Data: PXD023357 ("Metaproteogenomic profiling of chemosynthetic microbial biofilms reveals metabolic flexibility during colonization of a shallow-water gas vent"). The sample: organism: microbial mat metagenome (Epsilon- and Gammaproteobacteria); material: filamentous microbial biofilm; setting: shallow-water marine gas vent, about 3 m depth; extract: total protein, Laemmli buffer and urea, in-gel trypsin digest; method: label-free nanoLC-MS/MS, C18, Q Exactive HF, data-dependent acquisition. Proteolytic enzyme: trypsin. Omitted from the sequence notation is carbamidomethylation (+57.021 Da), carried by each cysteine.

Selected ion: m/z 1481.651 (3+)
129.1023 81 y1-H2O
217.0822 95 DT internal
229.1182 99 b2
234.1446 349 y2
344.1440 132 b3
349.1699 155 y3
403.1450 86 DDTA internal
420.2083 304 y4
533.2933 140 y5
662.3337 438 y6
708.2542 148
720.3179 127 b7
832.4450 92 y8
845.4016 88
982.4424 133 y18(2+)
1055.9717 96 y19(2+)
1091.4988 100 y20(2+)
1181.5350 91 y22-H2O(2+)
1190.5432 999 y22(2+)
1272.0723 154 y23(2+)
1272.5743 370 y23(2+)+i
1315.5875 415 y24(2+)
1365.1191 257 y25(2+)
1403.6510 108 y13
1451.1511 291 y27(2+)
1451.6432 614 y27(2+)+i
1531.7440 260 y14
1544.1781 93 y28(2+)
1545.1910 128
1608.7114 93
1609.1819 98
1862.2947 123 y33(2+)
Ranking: {"LDDTAGFM[Oxidation]M[Oxidation]VDQWGDVSYPTAFGMEDKSPEEEAVELADSK": "possible", "LDDTAGFM[Oxidation]MVEEWGDVSYPTAFGMEDKSPEEEAVELADSK selected as M+1": "unlikely"}
More than one sequence is compatible with the scan.
Observed mass: 4441.931 Da